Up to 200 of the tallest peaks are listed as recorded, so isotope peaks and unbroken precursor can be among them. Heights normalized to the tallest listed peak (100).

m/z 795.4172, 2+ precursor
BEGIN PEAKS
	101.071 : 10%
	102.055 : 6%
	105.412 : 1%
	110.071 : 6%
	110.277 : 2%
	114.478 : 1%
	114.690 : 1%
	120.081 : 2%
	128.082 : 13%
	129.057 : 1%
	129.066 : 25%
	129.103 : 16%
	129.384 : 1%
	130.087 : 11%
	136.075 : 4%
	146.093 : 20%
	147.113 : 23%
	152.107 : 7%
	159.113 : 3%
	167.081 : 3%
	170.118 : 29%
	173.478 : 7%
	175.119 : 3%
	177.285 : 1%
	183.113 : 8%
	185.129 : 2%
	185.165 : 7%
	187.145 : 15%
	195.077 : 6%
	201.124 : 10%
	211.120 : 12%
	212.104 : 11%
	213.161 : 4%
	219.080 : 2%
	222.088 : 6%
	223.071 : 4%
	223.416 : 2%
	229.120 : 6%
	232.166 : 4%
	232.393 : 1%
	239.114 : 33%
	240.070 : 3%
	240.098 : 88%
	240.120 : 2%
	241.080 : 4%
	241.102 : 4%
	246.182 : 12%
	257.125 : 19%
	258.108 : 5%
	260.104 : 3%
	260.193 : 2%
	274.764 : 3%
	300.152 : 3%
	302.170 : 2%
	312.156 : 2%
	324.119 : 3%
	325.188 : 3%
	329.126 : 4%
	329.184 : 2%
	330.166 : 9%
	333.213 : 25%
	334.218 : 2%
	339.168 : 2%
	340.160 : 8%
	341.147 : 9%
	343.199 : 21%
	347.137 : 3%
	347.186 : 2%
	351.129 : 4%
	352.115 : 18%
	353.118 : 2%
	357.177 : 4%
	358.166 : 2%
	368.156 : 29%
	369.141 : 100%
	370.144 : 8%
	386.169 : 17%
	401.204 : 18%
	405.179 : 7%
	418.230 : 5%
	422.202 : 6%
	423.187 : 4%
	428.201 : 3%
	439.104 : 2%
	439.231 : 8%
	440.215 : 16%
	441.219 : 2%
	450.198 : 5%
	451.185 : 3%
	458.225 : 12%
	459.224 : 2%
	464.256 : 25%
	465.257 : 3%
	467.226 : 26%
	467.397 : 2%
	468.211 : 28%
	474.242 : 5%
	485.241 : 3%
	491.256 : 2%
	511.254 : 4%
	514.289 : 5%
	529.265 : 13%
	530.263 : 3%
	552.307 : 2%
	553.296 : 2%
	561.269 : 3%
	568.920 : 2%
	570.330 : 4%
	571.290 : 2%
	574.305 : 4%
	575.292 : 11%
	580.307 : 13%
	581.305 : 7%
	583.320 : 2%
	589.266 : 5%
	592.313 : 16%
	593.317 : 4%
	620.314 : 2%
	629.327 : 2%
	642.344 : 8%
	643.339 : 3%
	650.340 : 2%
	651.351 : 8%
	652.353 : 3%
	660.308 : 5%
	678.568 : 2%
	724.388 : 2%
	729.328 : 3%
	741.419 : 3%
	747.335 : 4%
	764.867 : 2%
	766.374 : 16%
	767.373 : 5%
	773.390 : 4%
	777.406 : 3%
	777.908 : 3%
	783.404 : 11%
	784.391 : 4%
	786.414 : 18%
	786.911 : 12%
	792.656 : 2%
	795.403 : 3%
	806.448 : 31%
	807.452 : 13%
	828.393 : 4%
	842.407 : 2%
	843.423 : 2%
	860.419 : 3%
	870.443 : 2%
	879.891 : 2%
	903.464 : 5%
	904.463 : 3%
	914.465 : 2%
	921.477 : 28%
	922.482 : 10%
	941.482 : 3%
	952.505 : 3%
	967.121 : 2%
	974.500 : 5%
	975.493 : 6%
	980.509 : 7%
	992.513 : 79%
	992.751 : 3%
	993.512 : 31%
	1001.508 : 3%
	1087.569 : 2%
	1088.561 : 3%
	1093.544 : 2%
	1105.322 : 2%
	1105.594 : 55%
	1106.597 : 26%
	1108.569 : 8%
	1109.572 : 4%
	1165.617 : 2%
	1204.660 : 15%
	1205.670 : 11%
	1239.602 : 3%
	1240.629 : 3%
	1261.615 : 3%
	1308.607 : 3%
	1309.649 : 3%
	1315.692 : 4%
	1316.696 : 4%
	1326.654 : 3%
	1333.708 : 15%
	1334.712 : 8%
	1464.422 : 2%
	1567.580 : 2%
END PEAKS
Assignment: QQEVIADK(+86.04)QMSVK [high, 90%]
Mods: hydroxyisobutyrylation on K8 | Elemental formula: C67H116N18O24S | Theoretical neutral mass: 1588.8131 Da | Precursor error: +4.3 ppm | Share of listed intensity explained: 71% | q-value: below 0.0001 | From protein: Cytoplasmic dynein 1 heavy chain 1 (Dync1h1, Q9JHU4) | Protein's organism: Mus musculus
Explained peaks:
m/z 101.07: a1
m/z 102.06: Imm-E
m/z 129.10: y1-H2O
m/z 130.09: y1-NH3
m/z 147.11: y1
m/z 185.13: internal IA
m/z 185.17: internal VI-CO
m/z 201.12: internal EV-CO
m/z 213.16: internal VI
m/z 219.08: internal MS
m/z 229.12: internal EV
m/z 239.11: b2-H2O
m/z 240.10: b2-NH3
m/z 240.12: b2-H2O 13C
m/z 241.10: b2-NH3 13C
m/z 246.18: y2
m/z 257.13: b2
m/z 258.11: internal QE
m/z 302.17: internal DK(+86.04)-CO
m/z 329.13: internal QMS-H2O
m/z 330.17: internal DK(+86.04)
m/z 333.21: y3
m/z 334.22: y3 13C
m/z 339.17: internal QEV-H2O
m/z 343.20: internal K(+86.04)Q
m/z 347.14: internal QMS
m/z 357.18: internal QEV
m/z 368.16: b3-H2O
m/z 369.14: b3-NH3
m/z 370.14: b3-NH3 13C
m/z 386.17: b3
m/z 401.20: internal ADK(+86.04)
m/z 458.23: internal DK(+86.04)Q
m/z 459.22: internal DK(+86.04)Q 13C
m/z 464.26: y4
m/z 465.26: y4 13C
m/z 467.23: b4-H2O
m/z 468.21: b4-NH3
m/z 474.24: internal K(+86.04)QM
m/z 485.24: b4
m/z 491.26: b8-NH3²⁺
m/z 514.29: internal IADK(+86.04)
m/z 529.27: internal ADK(+86.04)Q
m/z 530.26: internal ADK(+86.04)Q 13C
m/z 553.30: y9²⁺
m/z 561.27: internal K(+86.04)QMS
m/z 574.31: y5-H2O
m/z 575.29: y5-NH3
m/z 580.31: b5-H2O
m/z 581.31: b5-H2O 13C
m/z 589.27: internal DK(+86.04)QM
m/z 592.31: y5
m/z 593.32: y5 13C
m/z 620.31: b10-H2O²⁺
m/z 651.35: b6-H2O
m/z 652.35: b6-H2O 13C
m/z 766.37: b7-H2O
m/z 767.37: b7-H2O 13C
m/z 784.39: b7
m/z 786.41: precursor-H2O²⁺
m/z 786.91: precursor-H2O²⁺ 13C
m/z 806.45: y6
m/z 807.45: y6 13C
m/z 903.46: y7-H2O
m/z 904.46: y7-H2O 13C
m/z 921.48: y7
m/z 922.48: y7 13C
m/z 974.50: y8-H2O
m/z 975.49: y8-NH3
m/z 980.51: b8-H2O
m/z 992.51: y8
m/z 993.51: y8 13C
m/z 1088.56: y9-NH3
m/z 1105.59: y9
m/z 1106.60: y9 13C
m/z 1108.57: b9-H2O
m/z 1109.57: b9-H2O 13C
m/z 1204.66: y10
m/z 1205.67: y10 13C
m/z 1239.60: b10-H2O
m/z 1315.69: y11-H2O
m/z 1316.70: y11-H2O 13C
m/z 1326.65: b11-H2O
m/z 1333.71: y11
m/z 1334.71: y11 13C

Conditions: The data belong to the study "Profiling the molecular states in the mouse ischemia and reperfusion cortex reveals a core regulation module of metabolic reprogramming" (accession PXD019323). The sample was sourced from Mus musculus. Digested with trypsin. Spectra were recorded on Q Exactive Plus using HCD fragmentation.